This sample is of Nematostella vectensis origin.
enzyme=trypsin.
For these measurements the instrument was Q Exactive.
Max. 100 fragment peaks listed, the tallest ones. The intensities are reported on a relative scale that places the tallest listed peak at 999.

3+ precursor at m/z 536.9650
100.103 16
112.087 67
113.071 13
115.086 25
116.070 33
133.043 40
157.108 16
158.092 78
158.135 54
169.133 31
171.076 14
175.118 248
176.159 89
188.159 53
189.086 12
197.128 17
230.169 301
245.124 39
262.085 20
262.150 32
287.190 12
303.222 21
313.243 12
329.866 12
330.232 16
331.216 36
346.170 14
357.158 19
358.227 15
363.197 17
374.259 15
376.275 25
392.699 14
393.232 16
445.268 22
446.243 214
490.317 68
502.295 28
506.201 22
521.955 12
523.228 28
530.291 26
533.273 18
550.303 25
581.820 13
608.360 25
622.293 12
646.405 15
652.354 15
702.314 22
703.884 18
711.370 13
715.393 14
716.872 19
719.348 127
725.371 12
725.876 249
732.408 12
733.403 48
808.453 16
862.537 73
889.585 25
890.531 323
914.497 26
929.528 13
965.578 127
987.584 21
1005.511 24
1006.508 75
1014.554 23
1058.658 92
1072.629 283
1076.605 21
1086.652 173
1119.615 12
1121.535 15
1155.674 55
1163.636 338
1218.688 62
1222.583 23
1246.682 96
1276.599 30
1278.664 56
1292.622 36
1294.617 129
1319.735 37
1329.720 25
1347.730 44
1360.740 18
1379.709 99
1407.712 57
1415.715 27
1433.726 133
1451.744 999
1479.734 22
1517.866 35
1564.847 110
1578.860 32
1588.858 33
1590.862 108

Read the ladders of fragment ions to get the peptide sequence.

The 3+ precursor ion, m/z 536.9650, has neutral mass 1607.873 Da.

y series (read from the C-terminus; start 19.018, water plus a proton):
y1 175.118: +156.100 = R
y2 262.150: +87.032 = S
y3 363.197: +101.047 = T
y4 523.228: +160.031 = C(+57.02)
y5 622.293: +99.065 = V
y6 719.348: +97.055 = P
y7 1076.605: +357.257 = K(+229.16)
y8 1163.636: +87.031 = S
y9 1278.664: +115.028 = D
From the last y ion to the whole peptide (MH+): 330.22 = T with the terminal +229.16

From a start of one proton (1.007), the b ions read from the N-terminal end:
b1 331.216: +330.209 = T with the terminal +229.16
b2 446.243: +115.027 = D
b3 533.273: +87.030 = S
b4 890.531: +357.258 = K(+229.16)
b5 987.584: +97.053 = P
b6 1086.652: +99.068 = V
b7 1246.682: +160.030 = C(+57.02)
b8 1347.730: +101.048 = T
From the end of the b ladder to the whole peptide (MH+, less water): 243.14 = perhaps R + S (order unknown)

Peptide match [TMT6plex]-TDSK[TMT6plex]PVC[Carbamidomethyl]TSR; calc. mass 1607.871 Da.

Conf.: almost certain, 99%
Peak labels: 175.118 -> y1, 262.150 -> y2, 363.197 -> y3, 523.228 -> y4, 622.293 -> y5, 719.348 -> y6, 1076.605 -> y7, 1163.636 -> y8, 1278.664 -> y9, 331.216 -> b1, 446.243 -> b2, 533.273 -> b3, 890.531 -> b4, 987.584 -> b5, 1086.652 -> b6, 1246.682 -> b7, 1347.730 -> b8, 157.108 -> y1-H2O, 158.092 -> y1-NH3, 245.124 -> y2-NH3, 346.170 -> y3-NH3, 506.201 -> y4-NH3, 530.291 -> y7-NH3++, 1329.720 -> b8-H2O, 303.222 -> a1, 862.537 -> a4, 1058.658 -> a6, 1218.688 -> a7, 1319.735 -> a8, 357.158 -> internal PVC[Carbamidomethyl], 112.087 -> R-NH3 immonium, 133.043 -> C(cam) immonium, 230.169 -> whole tag